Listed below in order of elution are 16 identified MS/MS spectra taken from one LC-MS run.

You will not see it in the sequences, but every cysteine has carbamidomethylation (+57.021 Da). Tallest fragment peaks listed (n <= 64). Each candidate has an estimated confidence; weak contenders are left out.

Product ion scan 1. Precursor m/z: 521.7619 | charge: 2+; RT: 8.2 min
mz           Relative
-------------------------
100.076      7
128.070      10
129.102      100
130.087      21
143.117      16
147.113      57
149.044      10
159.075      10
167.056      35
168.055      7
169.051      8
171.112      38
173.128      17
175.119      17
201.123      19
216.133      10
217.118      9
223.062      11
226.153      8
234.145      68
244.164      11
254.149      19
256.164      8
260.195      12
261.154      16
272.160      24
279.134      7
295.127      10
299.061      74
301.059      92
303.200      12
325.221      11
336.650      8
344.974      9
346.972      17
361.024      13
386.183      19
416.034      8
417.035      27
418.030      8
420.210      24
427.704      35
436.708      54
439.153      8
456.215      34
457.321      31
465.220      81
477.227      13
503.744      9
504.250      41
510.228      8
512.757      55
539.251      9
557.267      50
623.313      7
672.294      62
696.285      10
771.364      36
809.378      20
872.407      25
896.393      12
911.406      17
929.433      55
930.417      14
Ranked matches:
1) LGTVDHGESK	0.99
Modified residues: none
Calculated monoisotopic mass: 1041.5091 Da
Protein's organism: Marchantia polymorpha
Neutral mass: 1041.509 Da
Annotated peaks: {"129.102": "y1-H2O", "130.087": "y1-NH3", "143.117": "a2", "147.113": "y1", "159.075": "internal GT", "171.112": "b2", "173.128": "internal TV-CO", "201.123": "internal TV", "216.133": "y2-H2O", "217.118": "y2-NH3", "234.145": "y2", "244.164": "a3", "254.149": "b3-H2O", "272.160": "b3", "279.134": "y5++", "336.650": "y6++", "386.183": "y7++", "420.210": "y4", "427.704": "y8-H2O++", "436.708": "y8++", "439.153": "internal DHGE", "456.215": "y9-H2O++", "465.220": "y9++", "512.757": "p-H2O++", "539.251": "y5-H2O", "557.267": "y5", "623.313": "b6", "672.294": "y6", "771.364": "y7", "809.378": "b8", "872.407": "y8", "929.433": "y9"}

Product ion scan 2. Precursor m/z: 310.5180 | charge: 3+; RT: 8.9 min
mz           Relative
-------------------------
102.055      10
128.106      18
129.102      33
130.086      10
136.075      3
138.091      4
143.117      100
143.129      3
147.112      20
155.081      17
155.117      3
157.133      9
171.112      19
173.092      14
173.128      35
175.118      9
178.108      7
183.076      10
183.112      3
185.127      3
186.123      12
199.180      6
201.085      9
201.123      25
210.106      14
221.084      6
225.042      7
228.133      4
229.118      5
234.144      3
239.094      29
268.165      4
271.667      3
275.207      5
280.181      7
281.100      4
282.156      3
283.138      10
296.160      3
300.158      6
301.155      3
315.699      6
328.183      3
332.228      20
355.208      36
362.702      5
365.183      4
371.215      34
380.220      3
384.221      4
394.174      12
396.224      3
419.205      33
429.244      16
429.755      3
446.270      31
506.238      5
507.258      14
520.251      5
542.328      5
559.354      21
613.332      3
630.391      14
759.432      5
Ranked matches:
1) AVEALNGKK	0.99
Modified residues: none
Calculated monoisotopic mass: 928.5342 Da
Neutral mass: 928.532 Da
Annotated peaks: {"102.055": "imm. E", "129.102": "y1-H2O", "130.086": "y1-NH3", "143.117": "a2", "147.112": "y1", "157.133": "internal AL-CO", "171.112": "b2", "173.092": "internal EA-CO", "183.076": "internal EA-H2O", "185.127": "internal AL", "186.123": "internal GK", "201.085": "internal EA", "201.123": "internal VE-CO", "228.133": "internal LN", "229.118": "internal VE", "271.667": "y5-NH3++", "275.207": "y2", "280.181": "y5++", "300.158": "b3", "315.699": "y6++", "332.228": "y3", "371.215": "y7-H2O++", "380.220": "y7++", "429.244": "y4-NH3", "429.755": "y8++", "446.270": "y4", "542.328": "y5-NH3", "559.354": "y5", "630.391": "y6", "759.432": "y7"}

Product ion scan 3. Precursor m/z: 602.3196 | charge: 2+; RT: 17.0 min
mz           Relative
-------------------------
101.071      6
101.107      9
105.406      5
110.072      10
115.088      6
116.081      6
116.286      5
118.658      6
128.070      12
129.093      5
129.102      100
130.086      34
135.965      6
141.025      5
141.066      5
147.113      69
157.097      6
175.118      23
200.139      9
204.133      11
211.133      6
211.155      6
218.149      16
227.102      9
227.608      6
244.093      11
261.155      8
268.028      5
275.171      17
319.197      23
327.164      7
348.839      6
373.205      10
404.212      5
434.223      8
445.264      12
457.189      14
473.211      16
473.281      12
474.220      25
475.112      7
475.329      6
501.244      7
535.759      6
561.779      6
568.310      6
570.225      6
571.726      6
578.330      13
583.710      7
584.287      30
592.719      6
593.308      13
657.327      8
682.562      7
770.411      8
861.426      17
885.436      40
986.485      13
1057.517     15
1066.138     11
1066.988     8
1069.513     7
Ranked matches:
1) RQVEGSLDTAK	0.99
Modified residues: none
Calculated monoisotopic mass: 1202.6255 Da
Neutral mass: 1202.625 Da
Annotated peaks: {"101.071": "imm. Q", "101.107": "imm. K", "129.102": "y1-H2O", "130.086": "y1-NH3", "147.113": "y1", "200.139": "y2-H2O", "218.149": "y2", "319.197": "y3", "434.223": "y4", "593.308": "p-H2O++", "657.327": "b6", "770.411": "b7", "885.436": "b8", "986.485": "b9", "1057.517": "b10"}

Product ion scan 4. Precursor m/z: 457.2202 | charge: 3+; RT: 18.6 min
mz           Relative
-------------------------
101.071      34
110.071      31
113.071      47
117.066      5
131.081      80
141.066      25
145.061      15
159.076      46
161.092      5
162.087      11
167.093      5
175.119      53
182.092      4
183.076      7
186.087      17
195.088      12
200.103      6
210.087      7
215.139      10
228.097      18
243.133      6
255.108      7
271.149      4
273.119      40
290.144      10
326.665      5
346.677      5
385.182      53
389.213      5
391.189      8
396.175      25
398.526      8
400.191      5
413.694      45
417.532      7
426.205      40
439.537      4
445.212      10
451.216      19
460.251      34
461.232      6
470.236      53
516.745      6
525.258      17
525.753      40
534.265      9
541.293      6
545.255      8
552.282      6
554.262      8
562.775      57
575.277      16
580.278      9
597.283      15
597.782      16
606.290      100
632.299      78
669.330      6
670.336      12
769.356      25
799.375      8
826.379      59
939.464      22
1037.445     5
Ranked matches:
1) GTSGQLGHGDAVDR	0.99
Modified residues: none
Calculated monoisotopic mass: 1368.6382 Da
Protein's organism: Marchantia polymorpha
Neutral mass: 1368.639 Da
Annotated peaks: {"101.071": "imm. Q", "110.071": "imm. H", "117.066": "internal SG-CO", "131.081": "a2", "141.066": "b2-H2O", "145.061": "internal SG", "159.076": "b2", "167.093": "internal GH-CO", "175.119": "y1", "186.087": "internal GQ", "195.088": "internal GH", "228.097": "b3-H2O", "273.119": "y2-NH3", "290.144": "y2", "385.182": "y7++", "389.213": "y3", "413.694": "y8++", "451.216": "p-H2O+++", "460.251": "y4", "461.232": "y9-H2O++", "470.236": "y9++", "525.258": "y10-H2O++", "525.753": "y10-NH3++", "534.265": "y10++", "554.262": "y11-NH3++", "562.775": "y11++", "575.277": "y5", "597.283": "y12-H2O++", "597.782": "y12-NH3++", "606.290": "y12++", "632.299": "y6", "769.356": "y7", "826.379": "y8", "939.464": "y9"}

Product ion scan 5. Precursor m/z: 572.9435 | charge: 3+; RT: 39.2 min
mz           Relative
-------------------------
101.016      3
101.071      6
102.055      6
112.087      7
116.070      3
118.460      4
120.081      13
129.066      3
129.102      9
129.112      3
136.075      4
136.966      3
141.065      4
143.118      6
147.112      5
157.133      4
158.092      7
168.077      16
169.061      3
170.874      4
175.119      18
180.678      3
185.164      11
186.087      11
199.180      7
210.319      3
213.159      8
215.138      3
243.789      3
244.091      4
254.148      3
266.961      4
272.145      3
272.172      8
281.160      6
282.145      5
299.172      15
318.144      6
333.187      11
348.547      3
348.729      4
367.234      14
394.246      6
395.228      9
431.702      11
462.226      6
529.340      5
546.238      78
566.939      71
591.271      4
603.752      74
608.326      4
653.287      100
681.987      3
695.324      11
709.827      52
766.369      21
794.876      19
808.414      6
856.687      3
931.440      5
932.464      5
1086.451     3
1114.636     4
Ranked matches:
1) QGLIVDGGDRDEEGTR	0.99
Modified residues: none
Calculated monoisotopic mass: 1715.8075 Da
Protein's organism: Marchantia polymorpha
Neutral mass: 1715.809 Da
Annotated peaks: {"101.071": "a1", "102.055": "imm. E", "112.087": "imm. R-NH3", "129.112": "imm. R", "158.092": "a2", "168.077": "b2-H2O", "169.061": "b2-NH3", "175.119": "y1", "185.164": "internal IV-CO", "186.087": "b2", "213.159": "internal IV", "281.160": "b3-H2O", "282.145": "b3-NH3", "299.172": "b3", "333.187": "y3", "394.246": "b4-H2O", "395.228": "b4-NH3", "431.702": "y7++", "462.226": "y4", "546.238": "y10++", "566.939": "p-H2O+++", "591.271": "y5", "603.752": "y11++", "653.287": "y12++", "709.827": "y13++", "766.369": "y14++", "794.876": "y15++"}

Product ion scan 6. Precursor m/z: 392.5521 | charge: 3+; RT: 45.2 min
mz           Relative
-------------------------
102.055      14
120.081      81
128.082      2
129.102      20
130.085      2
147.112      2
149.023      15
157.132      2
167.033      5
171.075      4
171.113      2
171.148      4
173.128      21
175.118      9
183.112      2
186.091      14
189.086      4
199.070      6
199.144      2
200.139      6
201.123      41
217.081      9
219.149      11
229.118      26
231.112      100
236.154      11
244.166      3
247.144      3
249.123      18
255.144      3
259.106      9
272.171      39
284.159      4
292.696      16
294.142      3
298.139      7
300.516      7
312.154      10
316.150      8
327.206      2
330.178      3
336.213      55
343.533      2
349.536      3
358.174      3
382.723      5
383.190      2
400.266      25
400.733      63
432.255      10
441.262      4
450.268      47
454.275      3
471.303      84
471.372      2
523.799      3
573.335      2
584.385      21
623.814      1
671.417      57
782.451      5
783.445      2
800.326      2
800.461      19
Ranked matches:
1) EFVESIAKPR	0.99
Modified residues: none
Calculated monoisotopic mass: 1174.6346 Da
Protein's organism: Marchantia polymorpha
Neutral mass: 1174.634 Da
Annotated peaks: {"102.055": "a1", "120.081": "imm. F", "173.128": "internal SI-CO", "175.118": "y1", "183.112": "internal SI-H2O", "189.086": "internal ES-CO", "199.070": "internal ES-H2O", "200.139": "internal AK", "201.123": "internal SI", "217.081": "internal ES", "219.149": "internal FV-CO", "229.118": "internal VE", "236.154": "y4++", "247.144": "internal FV", "249.123": "a2", "255.144": "y2-NH3", "259.106": "b2-H2O", "272.171": "y2", "292.696": "y5++", "298.139": "internal VES-H2O", "300.516": "y8+++", "316.150": "internal VES", "327.206": "y6-H2O++", "336.213": "y6++", "349.536": "y9+++", "358.174": "b3-H2O", "400.266": "y3", "400.733": "y7++", "441.262": "y8-H2O++", "450.268": "y8++", "454.275": "y4-NH3", "471.303": "y4", "523.799": "y9++", "584.385": "y5", "671.417": "y6", "782.451": "y7-H2O", "800.461": "y7"}

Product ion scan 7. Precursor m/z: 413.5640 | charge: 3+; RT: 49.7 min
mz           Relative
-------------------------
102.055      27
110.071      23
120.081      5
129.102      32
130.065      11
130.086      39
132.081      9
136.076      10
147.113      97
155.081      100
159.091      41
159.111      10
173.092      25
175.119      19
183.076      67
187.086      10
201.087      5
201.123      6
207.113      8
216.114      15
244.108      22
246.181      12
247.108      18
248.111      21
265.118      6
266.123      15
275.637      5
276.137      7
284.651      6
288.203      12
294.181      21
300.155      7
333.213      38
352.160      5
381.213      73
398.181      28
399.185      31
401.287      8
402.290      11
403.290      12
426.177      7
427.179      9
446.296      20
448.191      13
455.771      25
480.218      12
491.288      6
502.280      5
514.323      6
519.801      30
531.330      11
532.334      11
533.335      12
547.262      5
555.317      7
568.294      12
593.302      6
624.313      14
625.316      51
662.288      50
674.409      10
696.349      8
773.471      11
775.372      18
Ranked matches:
1) EAGAHVDIISVK	0.99
Modified residues: none
Calculated monoisotopic mass: 1237.6667 Da
Protein's organism: Marchantia polymorpha
Neutral mass: 1237.670 Da
Annotated peaks: {"102.055": "a1", "110.071": "imm. H", "129.102": "y1-H2O", "130.086": "y1-NH3", "147.113": "y1", "173.092": "a2", "183.076": "b2-H2O", "201.087": "b2", "201.123": "internal IS", "246.181": "y2", "266.123": "internal GAH", "333.213": "y3", "352.160": "internal HVD", "446.296": "y4", "448.191": "b5-H2O", "455.771": "y8++", "491.288": "y9++", "519.801": "y10++", "547.262": "b6-H2O", "555.317": "y11++", "662.288": "b7-H2O", "674.409": "y6", "773.471": "y7", "775.372": "b8-H2O"}

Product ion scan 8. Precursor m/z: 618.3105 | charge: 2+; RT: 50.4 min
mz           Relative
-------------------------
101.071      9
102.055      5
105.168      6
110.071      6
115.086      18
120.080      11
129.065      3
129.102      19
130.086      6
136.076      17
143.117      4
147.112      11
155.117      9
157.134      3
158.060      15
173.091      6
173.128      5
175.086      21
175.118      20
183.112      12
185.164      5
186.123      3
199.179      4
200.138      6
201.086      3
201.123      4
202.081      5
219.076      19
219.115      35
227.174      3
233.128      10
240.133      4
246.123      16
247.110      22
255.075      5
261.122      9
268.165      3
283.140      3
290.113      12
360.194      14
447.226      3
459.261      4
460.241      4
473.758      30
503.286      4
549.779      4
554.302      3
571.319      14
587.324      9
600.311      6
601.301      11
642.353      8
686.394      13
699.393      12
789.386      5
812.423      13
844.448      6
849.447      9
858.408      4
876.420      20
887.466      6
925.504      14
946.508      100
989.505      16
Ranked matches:
1) M(ox)VLSM(ox)APGLER	0.99
Modified residues: oxidation on M1 and oxidation on M5
Calculated monoisotopic mass: 1234.6050 Da
Protein's organism: Marchantia polymorpha
Neutral mass: 1234.606 Da
Annotated peaks: {"102.055": "imm. E", "175.118": "y1", "183.112": "b2-CH4SO", "219.115": "a2", "247.110": "b2", "268.165": "internal PGL", "360.194": "b3", "447.226": "b4", "571.319": "y5", "601.301": "b6-CH4SO", "642.353": "y6", "789.386": "y7", "812.423": "y8-CH4SO", "858.408": "y8-H2O", "876.420": "y8", "925.504": "y9-CH4SO", "989.505": "y9"}

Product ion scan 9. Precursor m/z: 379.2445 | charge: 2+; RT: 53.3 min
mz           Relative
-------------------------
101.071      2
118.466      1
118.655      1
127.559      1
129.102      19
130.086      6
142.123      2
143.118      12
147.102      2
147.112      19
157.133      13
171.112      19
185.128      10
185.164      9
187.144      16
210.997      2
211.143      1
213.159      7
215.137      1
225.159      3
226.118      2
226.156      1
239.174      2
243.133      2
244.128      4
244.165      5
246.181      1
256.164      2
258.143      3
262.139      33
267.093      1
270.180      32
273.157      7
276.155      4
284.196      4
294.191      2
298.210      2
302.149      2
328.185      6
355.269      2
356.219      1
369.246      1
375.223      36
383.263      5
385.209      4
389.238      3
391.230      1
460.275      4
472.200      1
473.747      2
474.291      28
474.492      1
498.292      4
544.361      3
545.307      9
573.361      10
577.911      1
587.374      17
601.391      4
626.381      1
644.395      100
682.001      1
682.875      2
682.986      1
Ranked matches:
1) IGIVLDK	0.99
Modified residues: none
Calculated monoisotopic mass: 756.4745 Da
Protein's organism: Marchantia polymorpha
Neutral mass: 756.474 Da
Annotated peaks: {"129.102": "y1-H2O", "130.086": "y1-NH3", "143.118": "a2", "147.112": "y1", "171.112": "b2", "185.164": "internal IV-CO", "213.159": "internal IV", "244.128": "y2-H2O", "262.139": "y2", "270.180": "internal GIV", "284.196": "b3", "294.191": "y5++", "328.185": "internal VLD", "355.269": "a4", "375.223": "y3", "383.263": "b4", "474.291": "y4", "587.374": "y5", "626.381": "y6-H2O", "644.395": "y6"}

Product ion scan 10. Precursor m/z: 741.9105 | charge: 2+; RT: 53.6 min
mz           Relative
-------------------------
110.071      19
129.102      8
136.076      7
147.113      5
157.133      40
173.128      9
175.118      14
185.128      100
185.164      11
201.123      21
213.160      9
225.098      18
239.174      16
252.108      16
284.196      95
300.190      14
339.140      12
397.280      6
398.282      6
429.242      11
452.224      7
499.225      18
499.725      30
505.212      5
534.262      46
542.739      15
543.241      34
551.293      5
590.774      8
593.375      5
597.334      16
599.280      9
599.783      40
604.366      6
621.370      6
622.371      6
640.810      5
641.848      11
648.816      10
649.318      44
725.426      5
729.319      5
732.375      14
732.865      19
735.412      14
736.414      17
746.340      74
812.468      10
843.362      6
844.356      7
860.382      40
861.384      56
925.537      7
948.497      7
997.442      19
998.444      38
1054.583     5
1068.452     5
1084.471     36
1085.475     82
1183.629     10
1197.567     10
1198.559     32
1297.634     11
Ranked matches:
1) SLVEELSKPAPNAK	0.90
Modified residues: none
Calculated monoisotopic mass: 1481.8090 Da
Neutral mass: 1481.806 Da
Annotated peaks: {"129.102": "y1-H2O", "147.113": "y1", "173.128": "a2", "201.123": "b2", "300.190": "b3", "429.242": "b4", "597.334": "y6", "641.848": "y12++", "725.426": "y7", "812.468": "y8", "925.537": "y9", "1054.583": "b10", "1183.629": "y11"}

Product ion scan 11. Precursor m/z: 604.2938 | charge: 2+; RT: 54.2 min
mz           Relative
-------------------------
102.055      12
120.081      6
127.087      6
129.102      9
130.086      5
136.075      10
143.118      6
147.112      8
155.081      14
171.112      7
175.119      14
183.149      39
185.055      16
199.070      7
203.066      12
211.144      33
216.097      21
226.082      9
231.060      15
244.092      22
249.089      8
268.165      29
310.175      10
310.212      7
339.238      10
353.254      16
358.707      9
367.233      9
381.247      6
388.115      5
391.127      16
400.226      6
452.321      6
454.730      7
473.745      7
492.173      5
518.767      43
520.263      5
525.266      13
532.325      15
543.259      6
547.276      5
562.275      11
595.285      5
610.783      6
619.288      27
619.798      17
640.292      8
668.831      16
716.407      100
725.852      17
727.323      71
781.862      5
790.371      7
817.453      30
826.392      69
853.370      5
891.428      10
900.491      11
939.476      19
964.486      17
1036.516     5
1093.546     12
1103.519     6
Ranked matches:
1) NEM(ox)TPSPLFR	0.99
Modified residues: oxidation on M3
Calculated monoisotopic mass: 1206.5703 Da
Neutral mass: 1206.573 Da
Annotated peaks: {"102.055": "imm. E", "120.081": "imm. F", "175.119": "y1", "216.097": "a2", "226.082": "b2-H2O", "244.092": "b2", "358.707": "y6++", "391.127": "b3", "400.226": "y7-H2O++", "473.745": "y8-H2O++", "492.173": "b4", "532.325": "y4", "595.285": "p-H2O++", "716.407": "y6", "817.453": "y7", "900.491": "y8-CH4SO", "964.486": "y8"}

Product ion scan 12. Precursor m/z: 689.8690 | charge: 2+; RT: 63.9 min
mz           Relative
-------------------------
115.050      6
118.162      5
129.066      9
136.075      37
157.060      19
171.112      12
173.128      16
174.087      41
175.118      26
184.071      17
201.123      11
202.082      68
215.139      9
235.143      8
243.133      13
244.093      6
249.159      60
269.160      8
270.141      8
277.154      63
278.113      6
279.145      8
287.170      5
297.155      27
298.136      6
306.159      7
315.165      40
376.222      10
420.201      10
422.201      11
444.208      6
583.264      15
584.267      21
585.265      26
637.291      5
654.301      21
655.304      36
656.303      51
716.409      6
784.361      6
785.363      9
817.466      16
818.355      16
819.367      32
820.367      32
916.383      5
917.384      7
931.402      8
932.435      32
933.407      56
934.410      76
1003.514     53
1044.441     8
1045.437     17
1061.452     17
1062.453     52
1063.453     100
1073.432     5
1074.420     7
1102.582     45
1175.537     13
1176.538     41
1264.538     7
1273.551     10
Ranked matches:
1) IYVADTNNSLIR	0.90
Modified residues: none
Calculated monoisotopic mass: 1377.7252 Da
Neutral mass: 1377.723 Da
Annotated peaks: {"136.075": "imm. Y", "175.118": "y1", "249.159": "a2", "277.154": "b2", "297.155": "internal NSL-H2O", "315.165": "internal NSL", "376.222": "b3", "716.409": "y6", "1003.514": "y9", "1102.582": "y10"}

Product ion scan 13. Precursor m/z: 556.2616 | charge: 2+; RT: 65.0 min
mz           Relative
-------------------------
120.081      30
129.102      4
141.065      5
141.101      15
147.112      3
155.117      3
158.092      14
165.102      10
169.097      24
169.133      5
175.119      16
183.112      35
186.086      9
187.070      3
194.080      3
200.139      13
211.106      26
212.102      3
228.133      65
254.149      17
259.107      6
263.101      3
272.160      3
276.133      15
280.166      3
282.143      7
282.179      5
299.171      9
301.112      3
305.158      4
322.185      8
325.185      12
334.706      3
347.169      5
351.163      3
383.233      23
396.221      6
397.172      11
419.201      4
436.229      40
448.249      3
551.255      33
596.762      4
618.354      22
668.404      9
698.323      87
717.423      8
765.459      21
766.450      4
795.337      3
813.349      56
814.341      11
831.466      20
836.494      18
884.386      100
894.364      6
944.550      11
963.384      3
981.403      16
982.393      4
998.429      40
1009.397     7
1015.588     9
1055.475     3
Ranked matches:
1) LNADFDNFR	0.99
Modified residues: none
Calculated monoisotopic mass: 1110.5094 Da
Protein's organism: Marchantia polymorpha
Neutral mass: 1110.509 Da
Annotated peaks: {"120.081": "imm. F", "158.092": "y1-NH3", "175.119": "y1", "186.086": "internal NA", "187.070": "internal AD", "200.139": "a2", "211.106": "b2-NH3", "228.133": "b2", "263.101": "internal DF", "276.133": "y4++", "282.143": "b3-NH3", "299.171": "b3", "301.112": "internal NAD", "305.158": "y2-NH3", "322.185": "y2", "397.172": "b4-NH3", "419.201": "y3-NH3", "436.229": "y3", "551.255": "y4", "698.323": "y5", "795.337": "y6-H2O", "813.349": "y6", "884.386": "y7", "981.403": "y8-NH3", "998.429": "y8"}

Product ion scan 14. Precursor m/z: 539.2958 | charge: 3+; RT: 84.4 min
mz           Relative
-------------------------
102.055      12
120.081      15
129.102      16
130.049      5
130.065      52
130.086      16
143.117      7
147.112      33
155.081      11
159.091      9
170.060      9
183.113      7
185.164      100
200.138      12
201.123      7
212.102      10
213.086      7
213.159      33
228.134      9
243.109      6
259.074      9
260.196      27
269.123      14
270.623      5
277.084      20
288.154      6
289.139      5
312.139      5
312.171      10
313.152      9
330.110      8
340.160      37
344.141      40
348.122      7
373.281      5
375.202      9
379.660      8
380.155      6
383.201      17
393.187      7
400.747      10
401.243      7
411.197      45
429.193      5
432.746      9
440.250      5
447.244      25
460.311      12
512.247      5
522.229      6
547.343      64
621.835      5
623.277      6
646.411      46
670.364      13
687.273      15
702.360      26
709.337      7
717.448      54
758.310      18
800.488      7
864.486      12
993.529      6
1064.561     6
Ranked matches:
1) LVPGGGAAEM(ox)AVSSILK	0.99
Modified residues: oxidation on M10
Calculated monoisotopic mass: 1614.8651 Da
Neutral mass: 1614.866 Da
Annotated peaks: {"102.055": "imm. E", "129.102": "y1-H2O", "130.086": "y1-NH3", "147.112": "y1", "155.081": "internal PG", "183.113": "internal SI-H2O", "185.164": "a2", "201.123": "internal SI", "212.102": "internal PGG", "213.159": "b2", "243.109": "internal GGGA", "259.074": "internal EM(ox)-H2O", "260.196": "y2", "269.123": "internal PGGG", "277.084": "internal EM(ox)", "288.154": "internal SSI", "330.110": "internal AEM(ox)-H2O", "340.160": "internal PGGGA", "348.122": "internal AEM(ox)", "373.281": "y3", "400.747": "y8-CH4SO++", "411.197": "internal PGGGAA", "432.746": "y8++", "460.311": "y4", "547.343": "y5", "646.411": "y6", "670.364": "y15-CH4SO++", "702.360": "y15++", "717.448": "y7", "800.488": "y8-CH4SO", "864.486": "y8", "993.529": "y9", "1064.561": "y10"}

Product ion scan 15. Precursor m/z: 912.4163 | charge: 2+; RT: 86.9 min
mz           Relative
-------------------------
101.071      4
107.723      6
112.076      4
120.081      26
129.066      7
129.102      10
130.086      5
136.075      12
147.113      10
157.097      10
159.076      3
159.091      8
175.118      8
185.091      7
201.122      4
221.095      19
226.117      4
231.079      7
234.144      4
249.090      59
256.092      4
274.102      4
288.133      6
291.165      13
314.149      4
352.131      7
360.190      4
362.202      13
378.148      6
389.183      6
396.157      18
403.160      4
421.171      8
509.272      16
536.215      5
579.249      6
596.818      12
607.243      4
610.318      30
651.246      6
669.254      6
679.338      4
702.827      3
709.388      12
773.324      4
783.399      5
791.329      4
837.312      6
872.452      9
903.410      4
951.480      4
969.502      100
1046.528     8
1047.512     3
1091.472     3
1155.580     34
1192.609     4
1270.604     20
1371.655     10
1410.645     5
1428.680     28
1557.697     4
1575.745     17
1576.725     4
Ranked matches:
1) M(ox)TFGTDWPYVTFAGSK	0.99
Modified residues: oxidation on M1
Calculated monoisotopic mass: 1822.8236 Da
Protein's organism: Marchantia polymorpha
Neutral mass: 1822.818 Da
Annotated peaks: {"101.071": "internal AG-CO", "120.081": "imm. F", "129.066": "internal AG", "129.102": "y1-H2O", "130.086": "y1-NH3", "136.075": "imm. Y", "147.113": "y1", "159.076": "internal GT", "159.091": "imm. W", "185.091": "b2-CH4SO", "201.122": "internal VT", "221.095": "a2", "231.079": "b2-H2O", "234.144": "y2", "249.090": "b2", "256.092": "internal GTD-H2O", "274.102": "internal GTD", "291.165": "y3", "360.190": "internal PYV", "362.202": "y4", "378.148": "b3-H2O", "389.183": "b4-CH4SO", "396.157": "b3", "403.160": "internal TDW", "421.171": "internal FGTD", "509.272": "y5", "536.215": "b5-H2O", "610.318": "y6", "651.246": "b6-H2O", "669.254": "b6", "709.388": "y7", "791.329": "b7-CH4SO", "872.452": "y8", "903.410": "p-H2O++", "969.502": "y9", "1155.580": "y10", "1270.604": "y11", "1371.655": "y12", "1428.680": "y13", "1575.745": "y14"}

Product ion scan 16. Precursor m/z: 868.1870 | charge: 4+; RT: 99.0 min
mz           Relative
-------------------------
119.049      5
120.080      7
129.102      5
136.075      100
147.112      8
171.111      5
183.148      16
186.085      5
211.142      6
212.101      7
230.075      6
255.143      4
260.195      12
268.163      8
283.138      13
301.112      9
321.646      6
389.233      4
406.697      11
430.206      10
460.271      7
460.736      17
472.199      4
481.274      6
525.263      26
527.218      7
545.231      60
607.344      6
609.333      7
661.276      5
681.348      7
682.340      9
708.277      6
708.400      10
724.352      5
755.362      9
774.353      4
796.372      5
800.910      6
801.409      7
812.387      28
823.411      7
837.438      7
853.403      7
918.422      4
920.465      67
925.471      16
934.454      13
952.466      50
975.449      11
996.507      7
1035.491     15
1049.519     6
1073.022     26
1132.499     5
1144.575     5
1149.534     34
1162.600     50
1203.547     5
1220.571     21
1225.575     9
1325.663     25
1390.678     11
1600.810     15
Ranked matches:
1) VGGGPLGADLDPIYPGGAFDPLGLANDPDTFAELK	0.99
Modified residues: none
Calculated monoisotopic mass: 3468.7089 Da
Protein's organism: Marchantia polymorpha
Neutral mass: 3468.719 Da
Annotated peaks: {"120.080": "imm. F", "129.102": "a2", "136.075": "imm. Y", "147.112": "y1", "171.111": "internal LG", "183.148": "internal PL-CO", "186.085": "internal AN", "211.142": "internal PL", "212.101": "internal GGP", "230.075": "internal ND", "260.195": "y2", "268.163": "internal GPL", "283.138": "internal PGGA", "301.112": "internal AND", "389.233": "y3", "430.206": "internal PGGAF", "460.271": "y4", "460.736": "y8++", "481.274": "b6", "545.231": "internal PGGAFD", "607.344": "y5", "609.333": "b8", "661.276": "internal PDTFAE", "724.352": "b9", "800.910": "y15++", "801.409": "y15++ isotope", "823.411": "y7", "837.438": "b10", "920.465": "y8", "934.454": "b11-H2O", "952.466": "b11", "1035.491": "y9", "1049.519": "b12", "1073.022": "y21++", "1132.499": "y10-NH3", "1149.534": "y10", "1162.600": "b13", "1203.547": "y11-NH3", "1220.571": "y11", "1325.663": "b14", "1390.678": "y13", "1600.810": "y15"}

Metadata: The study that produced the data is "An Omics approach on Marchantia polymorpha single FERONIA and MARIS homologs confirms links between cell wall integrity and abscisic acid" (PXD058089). This sample is of Marchantia polymorpha origin. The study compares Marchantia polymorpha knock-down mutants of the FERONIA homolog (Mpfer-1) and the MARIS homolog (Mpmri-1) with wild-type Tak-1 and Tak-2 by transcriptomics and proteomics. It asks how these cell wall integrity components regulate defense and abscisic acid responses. Conditions of this sample: run type: fraction series; material: thallus with rhizoids; pooled conditions: Tak-1, Tak-2, Mpfer-1, Mpmri-1; extract: strong cation exchange fractionation; fraction: SCX fraction 7. Digestion enzyme: trypsin. Run on Q Exactive Plus, fragmented with HCD.